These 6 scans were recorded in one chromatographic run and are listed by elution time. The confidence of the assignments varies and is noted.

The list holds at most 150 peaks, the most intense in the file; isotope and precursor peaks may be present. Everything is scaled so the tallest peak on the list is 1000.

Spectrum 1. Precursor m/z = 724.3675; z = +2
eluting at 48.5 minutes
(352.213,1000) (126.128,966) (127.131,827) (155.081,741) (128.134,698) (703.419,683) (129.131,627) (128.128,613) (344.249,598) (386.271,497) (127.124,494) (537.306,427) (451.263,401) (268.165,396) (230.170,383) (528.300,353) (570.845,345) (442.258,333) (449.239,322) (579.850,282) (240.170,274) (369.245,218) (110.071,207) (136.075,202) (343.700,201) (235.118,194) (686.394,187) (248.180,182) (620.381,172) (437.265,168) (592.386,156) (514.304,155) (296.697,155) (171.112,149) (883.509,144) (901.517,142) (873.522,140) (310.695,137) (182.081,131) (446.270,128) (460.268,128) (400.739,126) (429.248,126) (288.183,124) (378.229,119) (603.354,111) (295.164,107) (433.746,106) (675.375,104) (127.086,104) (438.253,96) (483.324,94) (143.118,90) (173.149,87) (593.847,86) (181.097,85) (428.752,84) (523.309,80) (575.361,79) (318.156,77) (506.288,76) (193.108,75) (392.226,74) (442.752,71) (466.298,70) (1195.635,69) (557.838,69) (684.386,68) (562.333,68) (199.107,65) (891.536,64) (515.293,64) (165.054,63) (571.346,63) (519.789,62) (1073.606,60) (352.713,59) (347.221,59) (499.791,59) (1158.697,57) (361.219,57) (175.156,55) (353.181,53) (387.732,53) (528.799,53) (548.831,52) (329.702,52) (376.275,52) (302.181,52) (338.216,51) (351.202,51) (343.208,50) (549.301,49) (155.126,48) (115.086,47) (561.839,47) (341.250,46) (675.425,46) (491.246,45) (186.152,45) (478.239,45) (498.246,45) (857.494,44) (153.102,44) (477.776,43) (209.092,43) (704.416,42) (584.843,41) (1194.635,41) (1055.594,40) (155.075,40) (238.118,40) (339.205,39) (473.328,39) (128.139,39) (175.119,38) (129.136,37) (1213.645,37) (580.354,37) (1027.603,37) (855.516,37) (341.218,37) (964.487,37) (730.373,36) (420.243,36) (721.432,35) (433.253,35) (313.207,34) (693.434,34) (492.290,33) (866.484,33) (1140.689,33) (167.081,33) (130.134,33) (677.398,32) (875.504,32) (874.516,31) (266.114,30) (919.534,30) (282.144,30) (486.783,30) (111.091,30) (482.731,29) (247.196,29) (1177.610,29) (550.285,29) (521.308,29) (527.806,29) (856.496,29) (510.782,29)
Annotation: y(1) +Y at 182.08 | y(2) +I at 295.16 | y(4) +PG at 449.24 | y(5) +T at 550.29 | b(1) +(+229.16)-R at 386.27 | b(2) +P at 483.32 | b(3) +H at 620.38 | y(7)-98 at 730.37 | y(9)-98 at 964.49 | b(2)-17 at 466.30 | b(3)-17 at 603.35 | b(4)-98 at 703.42 | b(5)-98^2+ at 400.74 | b(6)-98 at 901.52 | b(6)-98^2+ at 451.26 | b(6)-18^2+ at 491.25 | b(7)-98^2+ at 499.79 | b(8)-98 at 1055.59 | b(8)-98^2+ at 528.30 | b(9)-98^2+ at 584.84 | a(3) at 592.39 | precursor-98^2+ at 675.38 | int PGI at 268.17 | int PTPG at 353.18 | imm(H) at 110.07 | imm(Y) at 136.08 | cleaved tag at 230.17 | tag reporter at 126.13 | tag reporter at 127.12 | tag reporter at 127.13 | tag reporter at 128.13 | tag reporter at 128.13 | tag reporter at 128.14 | tag reporter at 129.13 | tag reporter at 129.14 | tag reporter at 130.13 | b(8)-98^2+ 13C at 528.80 | b(4)-98 13C at 704.42
Top candidate: (+229.16)-RPHT(+79.97)PTPGIY (very high, 98%)

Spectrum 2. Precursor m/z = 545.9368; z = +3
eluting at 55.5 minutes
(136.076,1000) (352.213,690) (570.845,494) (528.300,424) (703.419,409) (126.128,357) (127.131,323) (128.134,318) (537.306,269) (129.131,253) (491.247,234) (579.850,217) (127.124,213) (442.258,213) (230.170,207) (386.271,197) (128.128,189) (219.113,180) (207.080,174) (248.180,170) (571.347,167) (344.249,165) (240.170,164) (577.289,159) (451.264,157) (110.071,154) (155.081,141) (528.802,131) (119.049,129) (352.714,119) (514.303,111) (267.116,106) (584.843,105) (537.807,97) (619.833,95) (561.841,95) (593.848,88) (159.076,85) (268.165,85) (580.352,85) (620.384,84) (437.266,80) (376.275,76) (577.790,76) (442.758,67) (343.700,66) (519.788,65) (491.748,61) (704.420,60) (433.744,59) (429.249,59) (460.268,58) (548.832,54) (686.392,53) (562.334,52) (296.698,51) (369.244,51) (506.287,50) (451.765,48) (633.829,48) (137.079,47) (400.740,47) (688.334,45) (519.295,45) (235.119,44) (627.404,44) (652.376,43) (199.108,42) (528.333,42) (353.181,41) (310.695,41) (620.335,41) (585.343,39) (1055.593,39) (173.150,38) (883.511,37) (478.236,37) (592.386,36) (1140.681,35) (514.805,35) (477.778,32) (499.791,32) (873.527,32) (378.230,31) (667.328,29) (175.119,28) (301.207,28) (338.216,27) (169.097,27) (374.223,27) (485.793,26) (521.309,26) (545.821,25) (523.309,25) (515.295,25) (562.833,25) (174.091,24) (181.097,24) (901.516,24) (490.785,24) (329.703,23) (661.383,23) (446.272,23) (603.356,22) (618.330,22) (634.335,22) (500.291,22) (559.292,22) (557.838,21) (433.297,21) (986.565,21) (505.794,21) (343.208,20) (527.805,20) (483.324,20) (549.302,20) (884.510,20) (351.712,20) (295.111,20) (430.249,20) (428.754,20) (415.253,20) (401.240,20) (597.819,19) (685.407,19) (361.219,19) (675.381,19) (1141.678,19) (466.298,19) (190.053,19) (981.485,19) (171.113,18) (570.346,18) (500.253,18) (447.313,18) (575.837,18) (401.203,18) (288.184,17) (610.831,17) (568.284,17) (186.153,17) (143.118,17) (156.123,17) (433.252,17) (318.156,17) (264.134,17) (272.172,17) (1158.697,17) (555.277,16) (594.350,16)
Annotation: y(2) +MG at 207.08 | b(1) +(+229.16)-R at 386.27 | b(2) +P at 483.32 | b(3) +H at 620.38 | b(3)^2+ at 310.70 | b(4)^2+ +T(+79.97) at 401.20 | b(6)^2+ +PT at 500.25 | b(8)^2+ +PG at 577.29 | b(9)^2+ +I at 633.83 | b(2)-17 at 466.30 | b(3)-17 at 603.36 | b(4)-98 at 703.42 | b(4)-98^2+ at 352.21 | b(5)-98^2+ at 400.74 | b(6)-98 at 901.52 | b(6)-18 at 981.49 | b(6)-98^2+ at 451.26 | b(6)-18^2+ at 491.25 | b(7)-98^2+ at 499.79 | b(8)-98 at 1055.59 | b(8)-98^2+ at 528.30 | b(8)-18^2+ at 568.28 | b(9)-98^2+ at 584.84 | a(3) at 592.39 | int GI-28 at 143.12 | int PG at 155.08 | int GI at 171.11 | int PT-18 at 181.10 | int PT at 199.11 | int PH at 235.12 | int YM-28 at 267.12 | int PGI at 268.17 | int YM at 295.11 | int PTPG at 353.18 | imm(H) at 110.07 | imm(Y) at 136.08 | cleaved tag at 230.17 | tag reporter at 126.13 | tag reporter at 127.12 | tag reporter at 127.13 | tag reporter at 128.13 | tag reporter at 128.13 | tag reporter at 129.13 | imm(Y) 13C at 137.08 | b(4)-98^2+ 13C at 352.71 | b(5)-98^2+ 13C at 401.24 | b(6)-98^2+ 13C at 451.77 | b(6)-18^2+ 13C at 491.75 | b(7)-98^2+ 13C at 500.29 | b(8)-98^2+ 13C at 528.80 | b(8)^2+ 13C at 577.79 | b(9)-98^2+ 13C at 585.34 | b(9)^2+ 13C at 634.34 | b(4)-98 13C at 704.42
Top candidate: (+229.16)-RPHT(+79.97)PTPGIYMG (very high, 99%)

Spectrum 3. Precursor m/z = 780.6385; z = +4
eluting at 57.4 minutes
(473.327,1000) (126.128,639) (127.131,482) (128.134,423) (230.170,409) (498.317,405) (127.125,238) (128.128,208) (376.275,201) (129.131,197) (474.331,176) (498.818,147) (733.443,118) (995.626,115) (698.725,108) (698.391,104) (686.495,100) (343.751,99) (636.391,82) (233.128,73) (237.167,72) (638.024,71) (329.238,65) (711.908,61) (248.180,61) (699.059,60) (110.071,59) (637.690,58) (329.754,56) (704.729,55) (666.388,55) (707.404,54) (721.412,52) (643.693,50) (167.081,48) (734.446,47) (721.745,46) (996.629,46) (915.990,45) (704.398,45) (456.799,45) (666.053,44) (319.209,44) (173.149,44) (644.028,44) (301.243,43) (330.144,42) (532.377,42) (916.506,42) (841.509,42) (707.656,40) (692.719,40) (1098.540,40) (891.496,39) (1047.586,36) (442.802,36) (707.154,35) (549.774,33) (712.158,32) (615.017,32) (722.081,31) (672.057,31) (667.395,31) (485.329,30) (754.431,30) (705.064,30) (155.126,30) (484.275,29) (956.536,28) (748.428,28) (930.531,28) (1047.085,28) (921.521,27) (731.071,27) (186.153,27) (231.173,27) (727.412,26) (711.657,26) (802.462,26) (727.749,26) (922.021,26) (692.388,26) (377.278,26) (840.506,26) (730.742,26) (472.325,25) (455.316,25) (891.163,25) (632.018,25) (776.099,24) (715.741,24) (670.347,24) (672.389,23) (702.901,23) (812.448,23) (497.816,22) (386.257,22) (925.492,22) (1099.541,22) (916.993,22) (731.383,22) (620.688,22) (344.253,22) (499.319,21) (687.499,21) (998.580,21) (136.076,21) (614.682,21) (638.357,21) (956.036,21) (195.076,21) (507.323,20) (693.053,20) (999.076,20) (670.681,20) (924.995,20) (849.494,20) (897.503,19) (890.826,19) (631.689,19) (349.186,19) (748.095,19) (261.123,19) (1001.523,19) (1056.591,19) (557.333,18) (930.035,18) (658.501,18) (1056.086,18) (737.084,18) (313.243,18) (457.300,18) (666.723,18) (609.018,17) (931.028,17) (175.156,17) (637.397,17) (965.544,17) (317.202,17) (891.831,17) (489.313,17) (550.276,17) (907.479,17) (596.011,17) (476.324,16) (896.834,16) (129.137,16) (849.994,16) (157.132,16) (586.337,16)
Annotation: y(1) +K(+229.16) at 376.28 | y(2) +P at 473.33 | y(2)^2+ at 237.17 | y(3) +Y at 636.39 | y(4) +P at 733.44 | b(1) +(+229.16)-V at 329.24 | b(2) +K(+229.16) at 686.50 | b(2)^2+ at 343.75 | b(4)^2+ +PE at 456.80 | y(2)-18 at 455.32 | y(5)-98 at 802.46 | b(5)-98 at 995.63 | b(5)-98^2+ at 498.32 | b(11)-98^2+ at 849.49 | b(13)-98^2+ at 921.52 | a(1) at 301.24 | a(2) at 658.50 | int PY-28 at 233.13 | int PY at 261.12 | imm(H) at 110.07 | imm(Y) at 136.08 | cleaved tag at 230.17 | tag reporter at 126.13 | tag reporter at 127.13 | tag reporter at 127.13 | tag reporter at 128.13 | tag reporter at 128.13 | tag reporter at 129.13 | tag reporter at 129.14 | cleaved tag 13C at 231.17 | b(2)^2+ 13C at 344.25 | y(1) 13C at 377.28 | b(4)^2+ 13C at 457.30 | y(2) 13C at 474.33 | b(5)-98^2+ 13C at 498.82 | b(5)-98^2+ 13C2 at 499.32 | y(3) 13C at 637.40 | b(2) 13C at 687.50 | y(4) 13C at 734.45 | b(11)-98^2+ 13C at 849.99 | b(13)-98^2+ 13C at 922.02 | b(5)-98 13C at 996.63
Top candidate: (+229.16)-VK(+229.16)PET(+79.97)PPRQSHSGS(+79.97)IS(+79.97)PYPK(+229.16) (low, 60%) or (+229.16)-VK(+229.16)PET(+79.97)PPRQSHS(+79.97)GSIS(+79.97)PYPK(+229.16) (very low, 20%) or (+229.16)-VK(+229.16)PETPPRQS(+79.97)HSGS(+79.97)IS(+79.97)PYPK(+229.16) (very low, 5%) or other (very low, 15%)
Too few site-determining ions to place the modification firmly.

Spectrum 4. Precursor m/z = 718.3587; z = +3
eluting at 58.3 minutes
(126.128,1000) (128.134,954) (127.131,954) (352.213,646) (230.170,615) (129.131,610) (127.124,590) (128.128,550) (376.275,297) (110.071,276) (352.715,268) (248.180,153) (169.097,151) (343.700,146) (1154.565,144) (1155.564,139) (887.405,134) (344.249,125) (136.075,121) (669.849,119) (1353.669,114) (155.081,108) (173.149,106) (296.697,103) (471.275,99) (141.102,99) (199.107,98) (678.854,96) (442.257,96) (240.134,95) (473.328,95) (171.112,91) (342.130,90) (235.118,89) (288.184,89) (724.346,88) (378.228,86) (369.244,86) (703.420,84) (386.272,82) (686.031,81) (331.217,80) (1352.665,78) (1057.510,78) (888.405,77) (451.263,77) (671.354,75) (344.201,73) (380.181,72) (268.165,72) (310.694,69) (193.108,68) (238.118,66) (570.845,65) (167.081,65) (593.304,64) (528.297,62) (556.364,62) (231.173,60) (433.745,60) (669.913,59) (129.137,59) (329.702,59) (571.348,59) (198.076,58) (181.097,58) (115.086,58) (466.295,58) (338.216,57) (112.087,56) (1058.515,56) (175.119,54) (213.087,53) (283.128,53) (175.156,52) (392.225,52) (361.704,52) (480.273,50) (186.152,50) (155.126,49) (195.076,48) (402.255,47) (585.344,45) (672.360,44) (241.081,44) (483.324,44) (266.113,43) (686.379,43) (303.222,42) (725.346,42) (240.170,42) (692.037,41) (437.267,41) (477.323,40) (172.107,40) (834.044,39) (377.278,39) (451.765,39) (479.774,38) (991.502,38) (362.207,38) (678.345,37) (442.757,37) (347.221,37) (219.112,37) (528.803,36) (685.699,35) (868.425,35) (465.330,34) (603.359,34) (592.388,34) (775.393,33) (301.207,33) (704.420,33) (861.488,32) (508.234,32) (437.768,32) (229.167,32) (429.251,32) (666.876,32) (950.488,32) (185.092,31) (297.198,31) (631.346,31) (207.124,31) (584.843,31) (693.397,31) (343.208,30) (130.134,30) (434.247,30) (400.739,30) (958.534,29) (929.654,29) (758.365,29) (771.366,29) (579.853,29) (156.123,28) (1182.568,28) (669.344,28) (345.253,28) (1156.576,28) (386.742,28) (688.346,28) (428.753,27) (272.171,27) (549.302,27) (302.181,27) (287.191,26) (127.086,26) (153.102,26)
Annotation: y(2) +TY at 283.13 | y(3) +P at 380.18 | y(5) +GR at 593.30 | y(6) +M at 724.35 | y(7) +Y at 887.41 | y(9) +GI at 1057.51 | y(10) +P at 1154.57 | y(12) +PT at 1352.67 | b(1) +(+229.16)-R at 386.27 | b(2) +P at 483.32 | b(3)^2+ +H at 310.69 | b(2)-17 at 466.30 | b(3)-17 at 603.36 | b(3)-17^2+ at 302.18 | b(4)-98 at 703.42 | b(4)-98^2+ at 352.21 | b(5)-98^2+ at 400.74 | b(6)-98^2+ at 451.26 | b(8)-98^2+ at 528.30 | b(9)-98^2+ at 584.84 | a(3) at 592.39 | precursor-98^3+ at 685.70 | int PGI at 268.17 | int YMGR at 508.23 | imm(H) at 110.07 | imm(R-17) at 112.09 | imm(Y) at 136.08 | cleaved tag at 230.17 | tag reporter at 126.13 | tag reporter at 127.12 | tag reporter at 127.13 | tag reporter at 128.13 | tag reporter at 128.13 | tag reporter at 129.13 | tag reporter at 129.14 | tag reporter at 130.13 | cleaved tag 13C at 231.17 | b(4)-98^2+ 13C at 352.72 | b(6)-98^2+ 13C at 451.77 | b(8)-98^2+ 13C at 528.80 | b(9)-98^2+ 13C at 585.34 | precursor-98^3+ 13C at 686.03 | b(4)-98 13C at 704.42 | y(6) 13C at 725.35 | y(7) 13C at 888.41 | y(9) 13C at 1058.52 | y(10) 13C at 1155.56 | y(10) 13C2 at 1156.58 | y(12) 13C at 1353.67
Top candidate: (+229.16)-RPHT(+79.97)PTPGIYMGRPTY (very high, 99%)

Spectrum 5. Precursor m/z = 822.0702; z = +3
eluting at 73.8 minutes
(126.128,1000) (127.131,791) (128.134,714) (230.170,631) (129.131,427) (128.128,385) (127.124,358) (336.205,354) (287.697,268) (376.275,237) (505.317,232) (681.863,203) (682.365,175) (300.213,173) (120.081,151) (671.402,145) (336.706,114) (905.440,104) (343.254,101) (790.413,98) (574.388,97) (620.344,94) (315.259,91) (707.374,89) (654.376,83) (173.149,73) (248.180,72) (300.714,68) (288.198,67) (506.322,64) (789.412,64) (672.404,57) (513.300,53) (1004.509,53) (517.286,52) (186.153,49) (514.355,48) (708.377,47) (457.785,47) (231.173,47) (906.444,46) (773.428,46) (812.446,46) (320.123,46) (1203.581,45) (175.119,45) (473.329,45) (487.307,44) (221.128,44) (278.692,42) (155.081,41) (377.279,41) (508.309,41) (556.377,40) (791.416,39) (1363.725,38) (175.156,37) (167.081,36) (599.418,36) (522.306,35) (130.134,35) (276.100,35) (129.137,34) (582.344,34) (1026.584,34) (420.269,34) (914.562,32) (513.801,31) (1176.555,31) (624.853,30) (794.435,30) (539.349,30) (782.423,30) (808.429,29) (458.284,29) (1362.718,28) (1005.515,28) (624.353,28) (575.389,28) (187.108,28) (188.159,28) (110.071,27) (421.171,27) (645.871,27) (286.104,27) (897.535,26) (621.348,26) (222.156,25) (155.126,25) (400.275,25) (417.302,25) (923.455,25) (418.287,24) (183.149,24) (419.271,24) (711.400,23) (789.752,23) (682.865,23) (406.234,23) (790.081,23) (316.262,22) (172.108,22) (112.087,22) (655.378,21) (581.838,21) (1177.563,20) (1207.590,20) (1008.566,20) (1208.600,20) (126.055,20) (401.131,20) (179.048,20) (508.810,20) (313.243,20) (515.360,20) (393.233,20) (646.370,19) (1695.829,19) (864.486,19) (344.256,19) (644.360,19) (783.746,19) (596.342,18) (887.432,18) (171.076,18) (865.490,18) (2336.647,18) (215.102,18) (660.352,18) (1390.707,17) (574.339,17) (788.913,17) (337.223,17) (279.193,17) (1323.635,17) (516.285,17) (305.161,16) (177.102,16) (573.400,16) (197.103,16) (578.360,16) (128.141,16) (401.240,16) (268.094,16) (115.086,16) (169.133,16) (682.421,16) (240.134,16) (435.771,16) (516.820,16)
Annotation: y(1) +K(+229.16) at 376.28 | y(2) +E at 505.32 | y(3) +D at 620.34 | y(4) +S at 707.37 | y(5) +T at 808.43 | y(6) +D at 923.46 | b(1) +(+229.16)-I at 343.25 | b(2) +G at 400.28 | b(3) +R at 556.38 | b(3)^2+ at 278.69 | b(4) +N(+0.98) at 671.40 | b(4)^2+ at 336.21 | y(2)-18 at 487.31 | y(5)-18 at 790.41 | y(6)-18 at 905.44 | y(9)-18 at 1176.56 | y(10)-18 at 1323.64 | y(14)-98 at 1695.83 | b(3)-17 at 539.35 | b(4)-17 at 654.38 | b(5)-17 at 711.40 | b(6)-98^2+ at 406.23 | b(7)-18 at 1004.51 | b(8)-98^2+ at 513.30 | a(1) at 315.26 | precursor-98^3+ at 789.41 | int DV-28 at 187.11 | int DV at 215.10 | int FGD at 320.12 | int TFGD at 421.17 | imm(R-17) at 112.09 | imm(F) at 120.08 | cleaved tag at 230.17 | tag reporter at 126.13 | tag reporter at 127.12 | tag reporter at 127.13 | tag reporter at 128.13 | tag reporter at 128.13 | tag reporter at 128.14 | tag reporter at 129.13 | tag reporter at 129.14 | tag reporter at 130.13 | cleaved tag 13C at 231.17 | b(3)^2+ 13C at 279.19 | a(1) 13C at 316.26 | b(4)^2+ 13C at 336.71 | b(1) 13C at 344.26 | y(1) 13C at 377.28 | y(2) 13C at 506.32 | b(8)-98^2+ 13C at 513.80 | y(3) 13C at 621.35 | b(4)-17 13C at 655.38 | b(4) 13C at 672.40 | y(4) 13C at 708.38 | precursor-98^3+ 13C at 789.75 | precursor-98^3+ 13C2 at 790.08 | y(5)-18 13C at 791.42 | y(6)-18 13C at 906.44 | b(7)-18 13C at 1005.52 | y(9)-18 13C at 1177.56
Top candidate: (+229.16)-IGRN(+0.98)GT(+79.97)LTFGDVDTSDEK(+229.16) (high, 90%)

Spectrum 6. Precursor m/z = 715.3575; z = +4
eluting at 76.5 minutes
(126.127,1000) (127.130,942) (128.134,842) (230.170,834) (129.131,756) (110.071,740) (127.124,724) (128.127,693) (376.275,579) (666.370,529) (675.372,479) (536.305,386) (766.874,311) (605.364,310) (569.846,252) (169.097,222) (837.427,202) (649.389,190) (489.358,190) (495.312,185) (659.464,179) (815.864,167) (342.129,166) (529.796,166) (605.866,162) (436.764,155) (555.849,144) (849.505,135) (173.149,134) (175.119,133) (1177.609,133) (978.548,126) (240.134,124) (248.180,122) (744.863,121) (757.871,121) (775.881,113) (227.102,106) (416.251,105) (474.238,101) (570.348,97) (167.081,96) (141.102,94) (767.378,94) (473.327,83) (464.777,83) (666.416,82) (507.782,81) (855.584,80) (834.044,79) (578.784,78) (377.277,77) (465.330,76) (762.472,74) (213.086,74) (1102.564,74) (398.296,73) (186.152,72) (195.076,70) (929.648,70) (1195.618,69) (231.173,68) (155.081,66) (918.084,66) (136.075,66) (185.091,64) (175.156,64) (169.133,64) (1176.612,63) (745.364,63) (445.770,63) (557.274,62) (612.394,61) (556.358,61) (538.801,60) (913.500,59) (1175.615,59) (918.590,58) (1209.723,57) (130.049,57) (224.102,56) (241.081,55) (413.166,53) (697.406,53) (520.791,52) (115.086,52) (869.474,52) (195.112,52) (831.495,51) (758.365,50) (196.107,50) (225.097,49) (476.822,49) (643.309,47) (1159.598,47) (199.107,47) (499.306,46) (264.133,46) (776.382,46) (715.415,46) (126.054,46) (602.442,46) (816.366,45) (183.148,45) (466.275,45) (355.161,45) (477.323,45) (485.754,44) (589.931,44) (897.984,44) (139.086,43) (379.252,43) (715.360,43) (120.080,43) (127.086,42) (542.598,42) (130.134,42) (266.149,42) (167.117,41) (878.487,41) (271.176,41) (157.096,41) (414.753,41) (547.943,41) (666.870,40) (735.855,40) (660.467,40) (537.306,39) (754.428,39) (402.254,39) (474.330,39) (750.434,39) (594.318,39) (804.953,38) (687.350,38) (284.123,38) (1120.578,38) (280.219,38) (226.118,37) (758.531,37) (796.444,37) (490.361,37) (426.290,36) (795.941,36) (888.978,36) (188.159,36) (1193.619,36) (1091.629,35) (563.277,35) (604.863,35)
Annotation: y(1) +K(+229.16) at 376.28 | y(2) +C(+57.02) at 536.31 | y(3) +I at 649.39 | y(4) +L at 762.47 | y(5) +S at 849.51 | y(6) +E at 978.55 | y(7) +L at 1091.63 | b(4)^2+ at 445.77 | b(6)^2+ +AN(+0.98) at 538.80 | b(10)^2+ at 815.86 | b(11)^3+ +H at 589.93 | y(5)-18 at 831.50 | y(5)-18^2+ at 416.25 | b(3)-18^2+ at 379.25 | b(4)-18^2+ at 436.76 | b(6)-18^2+ at 529.80 | b(7)-18^2+ at 594.32 | b(10)-98^2+ at 766.87 | precursor^4+ at 715.36 | int SLIC(+57.02) at 474.24 | imm(H) at 110.07 | cleaved tag at 230.17 | tag reporter at 126.13 | tag reporter at 127.12 | tag reporter at 127.13 | tag reporter at 128.13 | tag reporter at 128.13 | tag reporter at 129.13 | tag reporter at 130.13 | cleaved tag 13C at 231.17 | y(1) 13C at 377.28 | y(2) 13C at 537.31 | b(10)-98^2+ 13C at 767.38 | b(10)^2+ 13C at 816.37
Top candidate: (+229.16)-K(+229.16)TSDAN(+0.98)ET(+79.97)EDHLESLIC(+57.02)K(+229.16) (low, 55%) or (+229.16)-K(+229.16)TS(+79.97)DANETEDHLESLIC(+57.02)K(+229.16) at M+1 (very low, 25%) or (+229.16)-K(+229.16)T(+79.97)SDANETEDHLESLIC(+57.02)K(+229.16) at M+1 (very low, 10%)

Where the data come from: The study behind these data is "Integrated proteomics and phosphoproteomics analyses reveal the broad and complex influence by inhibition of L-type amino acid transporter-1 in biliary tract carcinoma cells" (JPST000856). This one is from Homo sapiens. Sample details: strain: HuCCT1; material: biliary tract cancer cells; extract: IMAC phosphopeptide enrichment. Proteolysis was carried out with trypsin. Instrument | Q Exactive.